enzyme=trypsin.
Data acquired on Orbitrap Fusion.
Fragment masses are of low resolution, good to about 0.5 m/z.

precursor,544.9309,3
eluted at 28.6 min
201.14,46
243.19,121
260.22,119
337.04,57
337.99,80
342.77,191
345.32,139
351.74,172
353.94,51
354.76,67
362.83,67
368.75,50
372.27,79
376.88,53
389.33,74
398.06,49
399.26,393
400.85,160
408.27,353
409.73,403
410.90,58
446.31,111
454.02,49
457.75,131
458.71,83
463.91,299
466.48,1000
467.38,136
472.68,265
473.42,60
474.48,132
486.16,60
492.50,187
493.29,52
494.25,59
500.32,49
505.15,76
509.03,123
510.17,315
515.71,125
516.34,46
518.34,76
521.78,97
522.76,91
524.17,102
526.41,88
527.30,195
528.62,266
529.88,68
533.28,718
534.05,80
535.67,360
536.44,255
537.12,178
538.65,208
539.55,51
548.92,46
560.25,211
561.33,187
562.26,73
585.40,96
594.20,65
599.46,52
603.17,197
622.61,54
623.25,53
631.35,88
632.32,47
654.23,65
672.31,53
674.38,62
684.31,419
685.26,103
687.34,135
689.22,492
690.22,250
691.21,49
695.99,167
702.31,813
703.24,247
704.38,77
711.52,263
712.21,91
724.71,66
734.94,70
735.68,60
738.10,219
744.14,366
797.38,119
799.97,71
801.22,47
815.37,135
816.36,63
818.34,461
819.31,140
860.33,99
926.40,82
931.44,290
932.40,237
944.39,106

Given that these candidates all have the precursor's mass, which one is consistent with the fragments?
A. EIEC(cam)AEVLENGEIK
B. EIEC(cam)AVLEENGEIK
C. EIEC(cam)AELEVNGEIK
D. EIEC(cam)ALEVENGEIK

It's B: EIEC(cam)AVLEENGEIK.

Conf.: confident, 99%
Identified fragments:
466.48 → y_8(2+)
702.31 → b_6
689.22 → y_6
818.34 → y_7
684.31 → b_6-H2O
409.73 → y_7(2+)
399.26 → b_7-H2O(2+)
744.14 → b_13(2+)
408.27 → b_7(2+)
931.44 → y_8
472.68 → b_8(2+)
690.22 → y_6+i
703.24 → b_6+i
560.25 → y_5
603.17 → b_5
537.12 → b_9(2+)
695.99 → y_12(2+)
819.31 → y_7+i
345.32 → y_6(2+)
815.37 → b_7
515.71 → y_9(2+)
243.19 → b_2 or y_2-NH3
260.22 → y_2
797.38 → b_7-H2O
446.31 → y_4
944.39 → b_8
685.26 → b_6-H2O+i
585.40 → b_10-H2O(2+)
631.35 → y_11(2+)
926.40 → b_8-H2O
389.33 → y_3
594.20 → b_10(2+)
816.36 → b_7+i
672.31 → y_6-NH3